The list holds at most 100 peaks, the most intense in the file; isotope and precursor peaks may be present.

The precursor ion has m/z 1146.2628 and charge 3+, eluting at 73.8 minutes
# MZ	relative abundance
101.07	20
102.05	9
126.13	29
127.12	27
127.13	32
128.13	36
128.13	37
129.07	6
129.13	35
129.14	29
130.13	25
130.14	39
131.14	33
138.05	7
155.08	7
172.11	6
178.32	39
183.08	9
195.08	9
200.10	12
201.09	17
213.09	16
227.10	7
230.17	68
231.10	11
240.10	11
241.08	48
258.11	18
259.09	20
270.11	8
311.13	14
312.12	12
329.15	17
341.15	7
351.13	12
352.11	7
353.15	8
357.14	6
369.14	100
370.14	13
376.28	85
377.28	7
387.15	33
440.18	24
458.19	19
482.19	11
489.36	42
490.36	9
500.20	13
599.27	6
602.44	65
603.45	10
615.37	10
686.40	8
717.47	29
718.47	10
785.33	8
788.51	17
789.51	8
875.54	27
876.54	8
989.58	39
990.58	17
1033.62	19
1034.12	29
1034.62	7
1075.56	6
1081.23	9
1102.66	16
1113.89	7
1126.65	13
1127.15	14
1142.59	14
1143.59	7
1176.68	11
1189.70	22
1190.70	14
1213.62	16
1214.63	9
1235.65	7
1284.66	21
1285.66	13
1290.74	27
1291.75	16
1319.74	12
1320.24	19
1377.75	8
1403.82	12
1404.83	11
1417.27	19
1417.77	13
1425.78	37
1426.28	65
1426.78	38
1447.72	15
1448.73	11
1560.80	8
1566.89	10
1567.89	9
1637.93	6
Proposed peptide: EEQAEPDGTEVADK[TMT6plex]AAYLTSLNSADLLK[TMT6plex]
Assignment confidence: secure, 99%
Mods: a TMT 6/10/11-plex tag on K14 and a TMT 6/10/11-plex tag on K28
Molecular formula: C143[13C]8H244N34[15N]2O54
Share of listed intensity explained: 84%
Bonds covered: 20 of 27
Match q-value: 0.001
Protein: Myosin-4 (Myh4, Q5SX39)
Location: 373-400
Protein's organism: Mus musculus
Order not fixed by the main ion series: P6-D7, G8-V11, A12-D13, K14-A15
Annotation: 369.14: b3-18 | 376.28: y1 | 230.17: intact tag | 602.44: y3 | 1426.28: y23(2+) 13C | 241.08: b2-18 | 489.36: y2 | 130.14: reporter | 989.58: y7 | 1426.78: y23(2+) 13C2 | 1425.78: y23(2+) | 128.13: reporter | 128.13: reporter | 129.13: reporter | 387.15: b3 | 131.14: reporter | 127.13: reporter | 1034.12: y15(2+) 13C | 126.13: reporter | 717.47: y4 | 129.14: reporter | 127.12: reporter | 1290.74: y10 | 875.54: y6 | 130.13: reporter | 440.18: b4-18 | 1189.70: y9 | 101.07: imm. Q | 259.09: b2 | 1417.27: y23-17(2+) | 1320.24: y21(2+) 13C | 458.19: b4 | 1033.62: y15(2+) | 258.11: int(EQ) | 788.51: y5 | 329.15: int(EQA) | 201.09: int(AE) | 990.58: y7 13C | 1102.66: y8 | 213.09: int(PD) | 1291.75: y10 13C | 311.13: int(EQA-18) | 1127.15: y17(2+) 13C | 1190.70: y9 13C | 500.20: int(PDGTE) | 1417.77: y23-17(2+) 13C | 370.14: b3-18 13C | 1126.65: y17(2+) | 1319.74: y21(2+) | 200.10: int(QA) | 1403.82: y11 | 231.10: a2 | 1404.83: y11 13C | 240.10: int(EQ-18) | 718.47: y4 13C | 615.37: int(ADK[TMT6plex]A) | 1566.89: y12 | 603.45: y3 13C | 102.05: a1 | 490.36: y2 13C | 1567.89: y12 13C | 183.08: int(AE-18) | 876.54: y6 13C | 270.11: int(PDG) | 789.51: y5 13C | 377.28: y1 13C | 227.10: int(EP) | 1034.62: y15(2+) 13C2 | 172.11: int(QA-28) | 599.27: int(PDGTEV) | 1637.93: y13

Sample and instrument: The sample derives from Mus musculus. Conditions of this sample: strain: C57BL/6J; material: quadriceps muscle; extract: TiO2 phosphopeptide enrichment (acetyl-lysine flow-through); sex: female; mixed groups: young, aged, aged + Corylin, pooled reference. Peptides were generated by digestion with trypsin. Data were collected on Orbitrap Fusion Lumos.